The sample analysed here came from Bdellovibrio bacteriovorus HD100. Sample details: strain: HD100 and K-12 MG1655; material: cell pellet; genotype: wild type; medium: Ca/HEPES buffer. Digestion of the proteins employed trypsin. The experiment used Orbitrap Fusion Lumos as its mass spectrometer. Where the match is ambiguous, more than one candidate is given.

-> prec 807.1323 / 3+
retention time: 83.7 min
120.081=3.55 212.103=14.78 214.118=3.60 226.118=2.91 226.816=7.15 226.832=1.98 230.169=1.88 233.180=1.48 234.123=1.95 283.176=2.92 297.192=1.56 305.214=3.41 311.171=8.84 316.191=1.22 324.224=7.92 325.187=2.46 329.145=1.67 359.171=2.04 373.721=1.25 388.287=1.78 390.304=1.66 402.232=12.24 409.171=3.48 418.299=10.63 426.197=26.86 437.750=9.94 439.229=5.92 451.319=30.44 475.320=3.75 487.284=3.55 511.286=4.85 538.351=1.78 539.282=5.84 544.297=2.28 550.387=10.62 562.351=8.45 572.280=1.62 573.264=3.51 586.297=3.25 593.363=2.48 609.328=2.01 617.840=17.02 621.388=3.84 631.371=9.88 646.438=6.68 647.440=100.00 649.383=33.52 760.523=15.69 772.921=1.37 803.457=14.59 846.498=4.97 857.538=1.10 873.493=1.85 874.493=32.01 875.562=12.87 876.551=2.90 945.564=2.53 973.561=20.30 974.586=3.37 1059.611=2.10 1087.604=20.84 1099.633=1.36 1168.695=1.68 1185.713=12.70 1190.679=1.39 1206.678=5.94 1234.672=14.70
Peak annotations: 451.319 -> y1; 550.387 -> y2; 647.440 -> y3; 324.224 -> y3^2; 760.523 -> y4; 1185.713 -> y8; 593.363 -> y8^2; 418.299 -> b1; 475.320 -> b2; 562.351 -> b3; 649.383 -> b4; 803.457 -> b6; 874.493 -> b7; 973.561 -> b8; 1087.604 -> b9; 1234.672 -> b10; 857.538 -> y5-H2O; 1168.695 -> y8-NH3; 631.371 -> b4-H2O; 390.304 -> a1; 621.388 -> a4; 846.498 -> a7; 945.564 -> a8; 1059.611 -> a9; 1206.678 -> a10; 212.103 -> internal PN; 214.118 -> internal VN; 226.118 -> internal PGA; 311.171 -> internal PNV; 325.187 -> internal PGAV; 329.145 -> internal NVD; 359.171 -> internal NFP; 426.197 -> internal PNVD; 439.229 -> internal PGAVN; 539.282 -> internal PNVDL; 586.297 -> internal PGAVNF; 120.081 -> imm F; 305.214 -> whole tag
First choice: (tmtpro)-IGSSPGAVNFPNVDLPVK(tmtpro) (prob. 0.99)
PTMs: a TMTpro tag on the N-terminus and a TMTpro tag on K18 | Elemental formula: C98[13C]14H181N23[15N]4O31 | Theoretical neutral mass: 2418.3768 Da | Share of listed intensity explained: 80% | Backbone bonds with an ion: 13 of 17